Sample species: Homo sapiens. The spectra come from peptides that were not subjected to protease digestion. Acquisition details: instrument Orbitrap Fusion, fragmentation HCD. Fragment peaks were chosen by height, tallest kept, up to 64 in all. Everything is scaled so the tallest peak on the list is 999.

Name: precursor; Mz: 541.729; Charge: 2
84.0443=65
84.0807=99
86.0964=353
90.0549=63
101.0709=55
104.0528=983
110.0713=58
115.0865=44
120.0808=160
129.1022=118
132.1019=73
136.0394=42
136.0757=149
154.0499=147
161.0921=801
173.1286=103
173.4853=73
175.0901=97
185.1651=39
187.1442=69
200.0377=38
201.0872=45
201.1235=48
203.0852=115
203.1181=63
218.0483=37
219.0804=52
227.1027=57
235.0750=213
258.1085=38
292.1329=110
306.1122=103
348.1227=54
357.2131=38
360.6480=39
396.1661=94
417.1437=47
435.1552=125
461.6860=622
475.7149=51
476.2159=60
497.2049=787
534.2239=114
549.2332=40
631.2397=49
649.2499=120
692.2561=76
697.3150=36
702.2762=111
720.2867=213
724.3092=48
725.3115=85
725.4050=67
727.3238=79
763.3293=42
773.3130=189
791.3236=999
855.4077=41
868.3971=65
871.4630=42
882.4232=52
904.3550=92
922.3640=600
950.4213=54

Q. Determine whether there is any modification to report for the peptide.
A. Affirmative: oxidation on M2.

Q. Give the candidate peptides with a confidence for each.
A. SM(ox)AEVDAAMAA
Confidence: 99%

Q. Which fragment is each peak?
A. {"b8": 791.3236, "M immonium": 104.0528, "y2": 161.0921, "b9": 922.3640, "b7": 720.2867, "b2": 235.0750, "b8-H2O": 773.3130, "b4": 435.1552, "b6": 649.2499, "int AM": 203.0852, "b5": 534.2239, "b7-H2O": 702.2762, "y3": 292.1329, "b3": 306.1122, "int AM-CO": 175.0901, "b9-H2O": 904.3550, "b8-CH4SO": 727.3238, "E-H2O immonium": 84.0443, "y1": 90.0549, "int M(ox)AE": 348.1227, "int M(ox)A": 219.0804, "b6-H2O": 631.2397, "b4-H2O": 417.1437, "int AE": 201.0872, "a8": 763.3293, "y6": 549.2332, "int DAA": 258.1085}

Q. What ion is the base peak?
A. At m/z 791.3236 the ion is b8, which denotes the first 8 residues (SMAEVDAA), charge 1+.

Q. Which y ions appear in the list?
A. y1, y2, y3 and y6.

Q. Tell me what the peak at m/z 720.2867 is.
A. m/z 720.2867 = b7; the first 7 residues (SMAEVDA), charge 1+.

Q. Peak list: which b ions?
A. b2, b3, b4, b5, b6, b7, b8 and b9.